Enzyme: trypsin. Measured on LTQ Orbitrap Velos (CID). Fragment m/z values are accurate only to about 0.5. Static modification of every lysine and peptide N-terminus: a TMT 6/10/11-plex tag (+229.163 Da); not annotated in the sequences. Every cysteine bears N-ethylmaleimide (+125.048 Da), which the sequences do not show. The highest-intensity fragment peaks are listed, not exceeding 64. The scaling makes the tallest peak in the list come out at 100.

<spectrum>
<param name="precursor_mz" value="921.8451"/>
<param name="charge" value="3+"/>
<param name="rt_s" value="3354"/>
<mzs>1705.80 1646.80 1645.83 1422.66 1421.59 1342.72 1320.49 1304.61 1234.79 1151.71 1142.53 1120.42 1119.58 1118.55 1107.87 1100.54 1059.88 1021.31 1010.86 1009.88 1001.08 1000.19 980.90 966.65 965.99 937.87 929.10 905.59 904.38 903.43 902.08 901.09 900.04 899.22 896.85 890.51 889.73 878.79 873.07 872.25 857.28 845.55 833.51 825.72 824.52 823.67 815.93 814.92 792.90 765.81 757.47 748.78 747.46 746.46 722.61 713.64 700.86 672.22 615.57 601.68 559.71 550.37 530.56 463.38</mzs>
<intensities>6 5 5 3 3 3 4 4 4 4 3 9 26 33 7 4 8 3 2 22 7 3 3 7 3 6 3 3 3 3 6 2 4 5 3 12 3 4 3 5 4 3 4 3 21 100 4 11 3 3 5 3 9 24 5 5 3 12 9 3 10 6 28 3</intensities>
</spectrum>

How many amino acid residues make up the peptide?
Residue count: 20.

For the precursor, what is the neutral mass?
Multiplying (m/z − 1.00728) by 3 gives a neutral mass of 2762.513 Da.

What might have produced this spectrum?
EKEVDGLLTSDPMGSPVSSK
Estimated probability: 0.99

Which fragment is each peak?
823.67 -> b(11)^2; 1118.55 -> y(9); 530.56 -> b(5)^2; 1119.58 -> y(9) M+1; 746.46 -> y(5); 1009.88 -> b(15)^2; 672.22 -> b(8)^2; 890.51 -> y(7); 814.92 -> b(11)-17^2 or b(11)-18^2; 559.71 -> y(9)^2; 747.46 -> y(5) M+1; 615.57 -> b(7)^2; 550.37 -> y(3); 722.61 -> b(9)^2; 1646.80 -> b(11) M+1; 1645.83 -> b(11); 833.51 -> y(6); 1100.54 -> y(9)-18; 965.99 -> b(14)^2; 845.55 -> b(3); 1342.72 -> b(8); 463.38 -> y(2)

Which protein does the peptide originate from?
Ataxin-2-like protein (Atxn2l, Q7TQH0), residues 583 to 602.

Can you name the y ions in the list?
y2, y3, y5, y6, y7 and y9.